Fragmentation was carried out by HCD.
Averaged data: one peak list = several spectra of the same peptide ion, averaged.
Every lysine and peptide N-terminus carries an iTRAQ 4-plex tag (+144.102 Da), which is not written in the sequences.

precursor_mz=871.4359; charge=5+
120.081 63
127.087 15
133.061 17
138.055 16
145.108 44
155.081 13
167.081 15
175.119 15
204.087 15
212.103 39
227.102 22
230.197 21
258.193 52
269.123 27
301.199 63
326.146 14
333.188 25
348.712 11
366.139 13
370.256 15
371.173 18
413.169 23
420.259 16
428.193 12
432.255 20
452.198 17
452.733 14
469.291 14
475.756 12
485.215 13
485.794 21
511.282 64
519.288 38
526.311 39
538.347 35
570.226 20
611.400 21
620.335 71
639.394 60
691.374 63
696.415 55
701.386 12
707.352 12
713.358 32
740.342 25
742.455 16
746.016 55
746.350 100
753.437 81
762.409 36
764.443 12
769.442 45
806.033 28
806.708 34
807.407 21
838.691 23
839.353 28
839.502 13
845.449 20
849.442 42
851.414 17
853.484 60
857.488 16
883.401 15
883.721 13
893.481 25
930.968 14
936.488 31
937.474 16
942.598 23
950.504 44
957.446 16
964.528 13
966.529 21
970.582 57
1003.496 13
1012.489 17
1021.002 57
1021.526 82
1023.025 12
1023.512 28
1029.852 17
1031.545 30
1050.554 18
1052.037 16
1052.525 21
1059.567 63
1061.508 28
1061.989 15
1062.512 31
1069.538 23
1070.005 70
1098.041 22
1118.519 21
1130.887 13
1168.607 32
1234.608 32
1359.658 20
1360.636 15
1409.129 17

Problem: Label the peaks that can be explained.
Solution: 175.119: y1, 333.188: y3, 432.255: y4, 519.288: y5, 620.335: y6, 691.374: y7, 762.409: y8, 849.442: y9, 936.488: y10, 1023.512: y11, 1234.608: y13, 1070.005: y20++, 1118.519: y21++, 746.016: y21+++, 883.401: y25+++, 1062.512: y29+++, 258.193: b1, 469.291: b3, 526.311: b4, 639.394: b5, 696.415: b6, 753.437: b7, 964.528: b9, 1168.607: b11, 769.442: b13++, 853.484: b15++, 966.529: b17++, 1059.567: b19++, 851.414: y17-H3PO4++, 1021.002: y20-H3PO4++, 1069.538: y21-H3PO4++, 1098.041: y22-H3PO4++, 1359.658: y27-H3PO4++, 1050.554: b19-H2O++, 230.197: a1, 611.400: a5, 127.087: int GP-CO, 155.081: int GP, 212.103: int PN, 227.102: int PE, 269.123: int PNG, 326.146: int GGPN, 370.256: int PK, 413.169: int PEEG, 538.347: int PKPA, 764.443: int PKPAPE, 120.081: immonium F, 145.108: intact tag, 746.350: y21+++ M+1, 883.721: y25+++ M+1

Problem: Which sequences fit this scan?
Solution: LPNGLGGPNGFPKPAPEEGPPELNRQS[+79.9663]PNSSSAATSVASR (98%)

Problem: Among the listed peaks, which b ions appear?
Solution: b1, b3, b4, b5, b6, b7, b9, b11, b13, b15, b17 and b19.

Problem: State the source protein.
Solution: Probable E3 ubiquitin-protein ligase IRF2BPL (Irf2bpl, Q8K3X4), residues 169 to 208.

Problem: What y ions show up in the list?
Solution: y1, y3, y4, y5, y6, y7, y8, y9, y10, y11, y13, y20, y21, y25 and y29.

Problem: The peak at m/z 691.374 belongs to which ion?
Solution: At m/z 691.374: y7, corresponding to the last 7 residues (ATSVASR), charge 1+.